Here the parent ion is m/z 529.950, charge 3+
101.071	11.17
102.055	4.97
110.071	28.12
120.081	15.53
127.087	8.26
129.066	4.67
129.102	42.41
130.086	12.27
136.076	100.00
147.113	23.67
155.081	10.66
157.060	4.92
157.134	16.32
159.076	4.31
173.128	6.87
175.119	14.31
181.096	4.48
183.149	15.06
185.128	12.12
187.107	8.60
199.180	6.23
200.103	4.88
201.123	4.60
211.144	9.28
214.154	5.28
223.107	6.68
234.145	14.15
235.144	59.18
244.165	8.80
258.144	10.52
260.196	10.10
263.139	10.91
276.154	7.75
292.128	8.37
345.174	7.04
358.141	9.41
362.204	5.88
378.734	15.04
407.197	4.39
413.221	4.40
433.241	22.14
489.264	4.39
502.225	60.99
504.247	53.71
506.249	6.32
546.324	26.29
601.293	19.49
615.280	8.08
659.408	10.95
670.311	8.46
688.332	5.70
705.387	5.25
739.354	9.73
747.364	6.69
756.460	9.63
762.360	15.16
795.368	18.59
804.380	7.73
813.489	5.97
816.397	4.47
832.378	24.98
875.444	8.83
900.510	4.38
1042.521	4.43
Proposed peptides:
  RTEDVSSGPLLAQSK	99%
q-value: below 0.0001
Species: Drosophila melanogaster
Matched peaks:
ion	m/z
y1	147.113
y2	234.145
y3	362.204
y4	433.241
y5	546.324
y6	659.408
y7	756.460
y7^2	378.734
y8	813.489
y9	900.510
b4	502.225
b5	601.293
b6	688.332
b8	832.378
b10	1042.521
y1-H2O	129.102
y1-NH3	130.086
y3-NH3	345.174
b6-H2O	670.311
a8	804.380
Q immonium	101.071
E immonium	102.055

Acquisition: The specimen is from Drosophila melanogaster. The protease here was trypsin. Mass spectrometer: Q Exactive. Fragmentation method: HCD.